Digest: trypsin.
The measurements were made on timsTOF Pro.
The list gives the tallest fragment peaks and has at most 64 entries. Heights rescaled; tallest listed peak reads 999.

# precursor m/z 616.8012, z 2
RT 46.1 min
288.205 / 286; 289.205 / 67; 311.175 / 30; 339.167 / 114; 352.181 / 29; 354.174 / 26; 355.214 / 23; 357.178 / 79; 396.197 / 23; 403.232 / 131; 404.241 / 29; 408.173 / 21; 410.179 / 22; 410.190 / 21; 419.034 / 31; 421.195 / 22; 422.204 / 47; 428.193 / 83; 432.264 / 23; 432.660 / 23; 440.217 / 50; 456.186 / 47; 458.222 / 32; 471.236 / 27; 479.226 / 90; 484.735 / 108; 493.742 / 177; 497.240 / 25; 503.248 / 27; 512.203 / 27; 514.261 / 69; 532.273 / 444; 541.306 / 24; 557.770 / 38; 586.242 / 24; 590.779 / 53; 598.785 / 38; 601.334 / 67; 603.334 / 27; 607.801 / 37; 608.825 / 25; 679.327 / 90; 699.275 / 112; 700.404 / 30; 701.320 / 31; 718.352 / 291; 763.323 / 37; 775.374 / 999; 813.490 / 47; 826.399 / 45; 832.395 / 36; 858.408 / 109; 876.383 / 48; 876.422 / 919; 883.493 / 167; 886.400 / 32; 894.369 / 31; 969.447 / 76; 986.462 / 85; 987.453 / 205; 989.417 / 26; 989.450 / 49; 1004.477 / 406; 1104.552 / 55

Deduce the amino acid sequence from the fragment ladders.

Charge 2+ and m/z 616.8012 put the neutral mass of the precursor at 1231.588 Da.

Take water plus a proton (19.018) as the start and read the y series from the C-terminus:
y2 288.205: +269.187 = a gap consistent with L/I + R
y3 403.232: +115.027 = D
y4 532.273: +129.041 = E
y5 718.352: +186.079 = W
y6 775.374: +57.022 = G
y7 876.422: +101.048 = T
y8 1004.477: +128.055 = Q
Gap from the last y ion to MH+: 228.12 = a gap consistent with D + L/I, or E + V

b ladder, starting at 1.007 for a proton, read from the N-terminus:
b 357.178: +356.171 = a stretch that the mass alone does not identify
b 458.222: +101.044 = T
b 701.320: +243.098 = a gap consistent with D + Q, or E + N, or G + W

Combined: [228.12 Da]QTGWED[269.187 Da]. These steps give only the mass of each gap.

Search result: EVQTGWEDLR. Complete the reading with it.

The gap of 228.12 is EV, calculated 228.111.
The gap of 269.187 is LR, calculated 269.185.
Peptide mass: 1231.583 Da (calculated).

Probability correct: 0.99
Fragment annotation: 288.21: y2 +LR, 403.23: y3 +D, 532.27: y4 +E, 718.35: y5 +W, 775.37: y6 +G, 876.42: y7 +T, 1004.48: y8 +Q, 357.18: b3 +EVQ, 458.22: b4 +T, 701.32: b6 +GW, 514.26: y4-H2O, 858.41: y7-H2O, 986.46: y8-H2O, 987.45: y8-NH3, 493.74: y8-H2O++, 339.17: b3-H2O, 440.22: b4-H2O, 497.24: b5-H2O, 607.80: precursor-H2O++